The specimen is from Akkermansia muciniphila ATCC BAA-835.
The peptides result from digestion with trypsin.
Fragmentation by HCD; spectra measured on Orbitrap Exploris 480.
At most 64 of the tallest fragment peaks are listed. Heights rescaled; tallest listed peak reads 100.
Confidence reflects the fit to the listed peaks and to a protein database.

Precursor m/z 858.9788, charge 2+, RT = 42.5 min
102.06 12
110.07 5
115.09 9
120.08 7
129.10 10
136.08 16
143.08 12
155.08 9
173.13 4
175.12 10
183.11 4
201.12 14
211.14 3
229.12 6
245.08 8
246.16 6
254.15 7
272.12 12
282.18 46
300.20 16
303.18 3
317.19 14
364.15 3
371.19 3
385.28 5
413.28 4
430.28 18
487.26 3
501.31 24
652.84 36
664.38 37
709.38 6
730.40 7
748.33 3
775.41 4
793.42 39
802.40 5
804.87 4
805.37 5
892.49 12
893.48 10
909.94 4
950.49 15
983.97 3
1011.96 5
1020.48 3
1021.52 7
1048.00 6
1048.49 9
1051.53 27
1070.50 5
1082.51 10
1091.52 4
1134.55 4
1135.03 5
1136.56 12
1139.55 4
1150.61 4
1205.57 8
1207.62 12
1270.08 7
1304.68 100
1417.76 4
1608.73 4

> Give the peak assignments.
y1 +R at 175.12; y3 +AG at 303.18; y6 +WQI at 730.40; y8 +GY at 950.49; y9 +T at 1051.53; y10 +V at 1150.61; y11 +G at 1207.62; y12 +P at 1304.68; y12 2+ at 652.84; y13 +L at 1417.76; y13 2+ at 709.38; b2 +LS at 201.12; b3 +V at 300.20; b4 +L at 413.28; b2-H2O at 183.11; b3-H2O at 282.18; a2 at 173.13; a4 at 385.28; internal-PG at 155.08; internal-LP at 211.14; internal-PGV at 254.15; imm. Y at 136.08

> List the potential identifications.
1. LSVLPGVTGYWQIAGR, probability 99%
Further peaks fit a co-eluting peptide: AAEVQNNQDNHHHLPLFESIDEVEYAIAAR, charge 4, m/z 858.42; its peaks: b2 at 143.08; y2 at 246.16; b3 at 272.12; y3 at 317.19; b4 at 371.19; y4 at 430.28; y5 at 501.31; y6 at 664.38; y7 at 793.42; y8 at 892.49; y10 at 1136.56; b14 at 1608.73